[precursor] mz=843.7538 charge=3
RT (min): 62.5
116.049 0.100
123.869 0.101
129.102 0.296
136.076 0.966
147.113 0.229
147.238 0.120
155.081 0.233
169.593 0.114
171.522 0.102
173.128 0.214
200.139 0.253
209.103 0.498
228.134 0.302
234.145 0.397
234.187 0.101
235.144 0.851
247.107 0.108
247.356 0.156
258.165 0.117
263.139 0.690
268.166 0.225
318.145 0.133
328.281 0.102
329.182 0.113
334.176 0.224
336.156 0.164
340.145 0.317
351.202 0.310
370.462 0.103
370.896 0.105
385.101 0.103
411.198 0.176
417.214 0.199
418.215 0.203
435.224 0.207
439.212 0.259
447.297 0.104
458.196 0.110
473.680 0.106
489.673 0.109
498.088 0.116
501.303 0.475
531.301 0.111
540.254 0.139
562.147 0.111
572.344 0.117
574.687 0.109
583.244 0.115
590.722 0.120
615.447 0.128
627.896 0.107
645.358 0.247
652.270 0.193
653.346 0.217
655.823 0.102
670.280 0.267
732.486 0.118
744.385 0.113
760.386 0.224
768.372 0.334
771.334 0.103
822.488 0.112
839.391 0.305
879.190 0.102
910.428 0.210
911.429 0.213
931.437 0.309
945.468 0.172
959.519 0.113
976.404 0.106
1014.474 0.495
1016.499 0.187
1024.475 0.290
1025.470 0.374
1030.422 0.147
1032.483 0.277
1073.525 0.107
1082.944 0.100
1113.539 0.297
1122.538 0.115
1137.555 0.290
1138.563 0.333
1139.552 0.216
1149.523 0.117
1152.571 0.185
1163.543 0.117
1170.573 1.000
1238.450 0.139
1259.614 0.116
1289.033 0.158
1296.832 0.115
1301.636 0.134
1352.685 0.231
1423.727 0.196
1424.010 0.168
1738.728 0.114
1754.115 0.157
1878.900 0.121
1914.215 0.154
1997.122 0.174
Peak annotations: 129.102 = y1-18 | 136.076 = imm(Y) | 147.113 = y1 | 209.103 = b2 | 234.145 = y2 | 268.166 = int. PGL | 329.182 = int. TVQ | 340.145 = b3 | 411.198 = int. PGAGQ | 439.212 = b4 | 501.303 = y5 | 540.254 = b5 | 645.358 = y7 | 653.346 = b6 | 760.386 = y8 | 768.372 = b7 | 931.437 = b8 | 945.468 = y10 | 1014.474 = b20^2 | 1016.499 = y11 | 1032.483 = b9 | 1073.525 = y12 | 1113.539 = b10-18 | 1139.552 = b23-17^2 | 1152.571 = y13-18 | 1170.573 = y13 | 1259.614 = b11
Matches:
1. AHMVTLDYTVQVPGAGQDGSPGLSK at M+1	90%
Theoretical neutral mass: 2527.2377 Da
Cleavages seen: 18 of 24
Protein: Glycine N-methyltransferase (GNMT, Q14749)
Protein positions: 216-240
Observed mass: 2528.240 Da (M+1 peak)

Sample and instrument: Source organism: Homo sapiens. Sample conditions: clinical group: histologically normal; time: adult; material: liver; extract: basic reversed-phase peptide fractionation; method: basic reversed-phase fractionation, LTQ Orbitrap Elite; fraction: 17. The protease used was trypsin. Fragmentation was done with HCD.